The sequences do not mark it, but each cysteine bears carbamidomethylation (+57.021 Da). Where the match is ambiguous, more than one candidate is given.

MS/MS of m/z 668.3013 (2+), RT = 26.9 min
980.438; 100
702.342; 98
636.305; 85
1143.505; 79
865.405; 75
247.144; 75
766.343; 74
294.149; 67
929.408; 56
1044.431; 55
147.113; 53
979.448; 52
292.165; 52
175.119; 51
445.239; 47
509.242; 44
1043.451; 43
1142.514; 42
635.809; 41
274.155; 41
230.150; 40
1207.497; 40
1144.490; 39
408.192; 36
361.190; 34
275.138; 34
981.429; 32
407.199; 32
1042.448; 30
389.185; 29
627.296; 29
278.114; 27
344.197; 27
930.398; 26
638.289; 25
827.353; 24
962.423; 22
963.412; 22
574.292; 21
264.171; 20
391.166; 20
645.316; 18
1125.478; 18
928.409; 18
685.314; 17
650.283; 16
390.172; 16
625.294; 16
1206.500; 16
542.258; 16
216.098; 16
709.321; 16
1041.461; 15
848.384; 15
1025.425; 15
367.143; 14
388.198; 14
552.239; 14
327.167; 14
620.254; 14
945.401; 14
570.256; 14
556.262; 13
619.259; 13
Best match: KYN[Deamidated]YGAETNM[Oxidation]K - firm, 98%
PTMs: deamidation on N3 and oxidation on M10
Calculated mass: 1334.5813 Da
Precursor mass error: +5.1 ppm
Cleavages seen: 10 of 10
Taxon: Bombyx mori
Neutral mass: 1334.588 Da
Ion assignments: {"y1": 147.113, "y2-CH4SO": 230.150, "a2": 264.171, "b2-H2O": 274.155, "b2-NH3": 275.138, "b2": 292.165, "y2": 294.149, "b3-H2O": 389.185, "b3-NH3": 390.172, "y3-NH3": 391.166, "b3": 407.199, "y3": 408.192, "y4-CH4SO": 445.239, "y4": 509.242, "a4": 542.258, "b4-H2O": 552.239, "b4": 570.256, "precursor-CH4SO^2+": 636.305, "y5": 638.289, "y7-CH4SO": 702.342, "y6": 709.321, "y7": 766.343, "b7": 827.353, "y8-CH4SO": 865.405, "b8": 928.409, "y8": 929.408, "y9-CH4SO": 980.438, "b9-NH3": 1025.425, "b9": 1042.448, "y9": 1044.431, "y10-CH4SO": 1143.505, "y10": 1207.497}

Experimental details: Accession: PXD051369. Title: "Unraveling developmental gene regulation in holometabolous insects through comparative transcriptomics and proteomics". The biological source of the sample is Bombyx mori. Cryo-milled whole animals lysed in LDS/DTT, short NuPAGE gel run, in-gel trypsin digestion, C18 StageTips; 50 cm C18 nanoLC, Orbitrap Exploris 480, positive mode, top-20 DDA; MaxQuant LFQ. Sample details: material: whole animal; time: egg, freshly laid (white); stage: egg. Protease for the digest: trypsin. How were the spectra acquired? On Orbitrap Exploris 480, using HCD.